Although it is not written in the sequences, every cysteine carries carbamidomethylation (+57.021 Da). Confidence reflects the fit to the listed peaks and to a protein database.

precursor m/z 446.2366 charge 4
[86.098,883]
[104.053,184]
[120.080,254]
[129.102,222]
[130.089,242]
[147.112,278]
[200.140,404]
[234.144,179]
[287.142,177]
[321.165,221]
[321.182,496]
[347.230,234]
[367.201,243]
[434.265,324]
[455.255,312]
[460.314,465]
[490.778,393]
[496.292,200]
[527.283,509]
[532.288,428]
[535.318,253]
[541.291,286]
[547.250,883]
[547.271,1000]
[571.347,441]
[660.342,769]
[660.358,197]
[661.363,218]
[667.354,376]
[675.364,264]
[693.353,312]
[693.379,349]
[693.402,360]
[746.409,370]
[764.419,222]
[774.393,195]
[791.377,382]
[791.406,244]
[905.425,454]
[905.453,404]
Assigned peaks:
86.098	imm. L/I
104.053	imm. M
120.080	imm. F
129.102	y(1)-H2O
147.112	y(1)
234.144	y(2)
321.182	y(3)
434.265	y(4)
535.318	y(5)
547.271	b(4)
660.342	b(5)
675.364	y(7)-H2O
693.379	y(7)
746.409	y(8)-H2O
764.419	y(8)
791.377	b(6)
905.425	b(7)
Putative peptide: FRQDLMNIAGTTLSSK 0.99
Mods: none
Molecular formula: C76H128N22O25S
Monoisotopic mass: 1780.9142 Da
Intensity explained: 47%
Cleavages seen: 11 of 15
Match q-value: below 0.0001
Taxon: Homo sapiens
Neutral mass: 1780.917 Da

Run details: The biological source of the sample is Homo sapiens. Conditions of this sample: material: induced pluripotent stem cells; strain: 32R1-P32. Proteolysis was carried out with trypsin. The mass spectrometer used for acquisition was TripleTOF 5600.